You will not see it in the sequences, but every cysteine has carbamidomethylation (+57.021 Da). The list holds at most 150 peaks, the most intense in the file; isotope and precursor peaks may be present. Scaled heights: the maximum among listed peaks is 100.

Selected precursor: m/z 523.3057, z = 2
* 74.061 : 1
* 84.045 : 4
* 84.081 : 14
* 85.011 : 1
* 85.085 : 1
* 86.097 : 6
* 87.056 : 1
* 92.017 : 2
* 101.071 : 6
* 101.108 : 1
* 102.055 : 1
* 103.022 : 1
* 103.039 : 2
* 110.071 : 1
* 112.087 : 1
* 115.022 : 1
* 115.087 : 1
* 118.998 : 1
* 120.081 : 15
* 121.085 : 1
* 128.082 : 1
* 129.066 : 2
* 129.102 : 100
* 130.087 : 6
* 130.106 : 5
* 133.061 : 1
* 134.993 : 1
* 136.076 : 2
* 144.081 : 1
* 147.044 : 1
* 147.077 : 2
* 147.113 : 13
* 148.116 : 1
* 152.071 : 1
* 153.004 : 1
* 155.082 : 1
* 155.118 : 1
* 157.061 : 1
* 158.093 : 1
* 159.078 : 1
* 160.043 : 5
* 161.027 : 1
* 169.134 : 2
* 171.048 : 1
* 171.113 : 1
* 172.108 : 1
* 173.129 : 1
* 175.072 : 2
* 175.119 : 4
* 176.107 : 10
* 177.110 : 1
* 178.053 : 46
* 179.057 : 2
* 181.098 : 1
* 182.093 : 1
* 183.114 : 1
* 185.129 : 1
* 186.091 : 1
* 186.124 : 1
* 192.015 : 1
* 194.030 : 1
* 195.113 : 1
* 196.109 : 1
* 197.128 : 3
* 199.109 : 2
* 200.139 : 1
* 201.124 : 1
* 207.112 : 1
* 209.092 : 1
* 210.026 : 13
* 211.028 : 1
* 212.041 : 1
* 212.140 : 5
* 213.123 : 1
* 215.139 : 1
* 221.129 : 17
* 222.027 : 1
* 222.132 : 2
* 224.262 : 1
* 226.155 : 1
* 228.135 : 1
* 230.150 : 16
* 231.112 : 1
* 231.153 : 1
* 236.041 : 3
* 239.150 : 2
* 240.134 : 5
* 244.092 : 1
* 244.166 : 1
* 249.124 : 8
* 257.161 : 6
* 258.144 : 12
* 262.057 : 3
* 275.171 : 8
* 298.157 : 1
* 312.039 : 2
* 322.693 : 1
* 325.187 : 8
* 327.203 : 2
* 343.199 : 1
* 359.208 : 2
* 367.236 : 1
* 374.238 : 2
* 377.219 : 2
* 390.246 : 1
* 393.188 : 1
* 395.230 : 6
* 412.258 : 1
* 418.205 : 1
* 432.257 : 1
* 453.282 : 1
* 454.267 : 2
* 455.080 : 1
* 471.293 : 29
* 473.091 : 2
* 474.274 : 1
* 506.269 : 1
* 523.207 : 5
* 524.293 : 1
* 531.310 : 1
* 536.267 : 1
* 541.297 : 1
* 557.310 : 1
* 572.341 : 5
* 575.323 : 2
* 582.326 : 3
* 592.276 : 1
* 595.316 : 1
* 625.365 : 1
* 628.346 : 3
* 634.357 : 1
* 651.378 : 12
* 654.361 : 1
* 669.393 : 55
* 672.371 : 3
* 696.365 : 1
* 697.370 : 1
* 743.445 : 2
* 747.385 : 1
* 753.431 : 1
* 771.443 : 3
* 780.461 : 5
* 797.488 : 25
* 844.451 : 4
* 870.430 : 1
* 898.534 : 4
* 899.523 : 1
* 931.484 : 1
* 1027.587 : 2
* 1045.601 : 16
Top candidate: FTKPTPVQK (secure, 99%)
Mods: none
Formula: C49H80N12O13
Bond coverage: 8 of 8
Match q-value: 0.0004
Measured neutral mass: 1044.597 Da
Order not fixed by the main ion series: none
Marked peaks: imm T (74.06), imm Q-NH3 (84.05), imm K-NH3 (84.08), imm K-NH3 M+1 (85.09), imm Q (101.07), imm K (101.11), imm F (120.08), imm F M+1 (121.09), y1-H2O (129.10), y1-NH3 (130.09), y1-H2O M+1 (130.11), y1 (147.11), y1 M+1 (148.12), internal PV-CO (169.13), internal PT-CO (171.11), internal PT-H2O (181.10), internal PV (197.13), internal PT (199.11), internal VQ-CO (200.14), internal TK-H2O (212.14), a2 (221.13), a2 M+1 (222.13), internal KP (226.16), internal VQ (228.14), internal TK (230.15), b2-H2O (231.11), internal TK M+1 (231.15), b2 (249.12), y2-H2O (257.16), y2-NH3 (258.14), y2 (275.17), internal PVQ (325.19), internal TKP (327.20), b3-H2O (359.21), y3 (374.24), b3 (377.22), y7-H2O(2+) (390.25), internal PTPV (395.23), y4-H2O (453.28), y4-NH3 (454.27), y4 (471.29), b4 (474.27), b5-H2O (557.31), y5 (572.34), b5 (575.32), y6-H2O (651.38), b6-H2O (654.36), y6 (669.39), b6 (672.37), a7 (743.45), b7-H2O (753.43), b7 (771.44), y7-NH3 (780.46), y7 (797.49), y8 (898.53), parent (1045.60)

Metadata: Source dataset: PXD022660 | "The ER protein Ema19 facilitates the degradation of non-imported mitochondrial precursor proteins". Species in the dataset: Chlamydomonas reinhardtii and Saccharomyces cerevisiae. Conditions of this sample: material: cell lysate; medium: full medium with 2% glucose; extract: GFP-Trap co-immunoprecipitation, on-bead tryptic digest. Proteins were digested with trypsin. The mass spectrometer used for acquisition was Q Exactive HF. Fragment m/z values are singly charged equivalents where a charge could be assigned, and as recorded otherwise.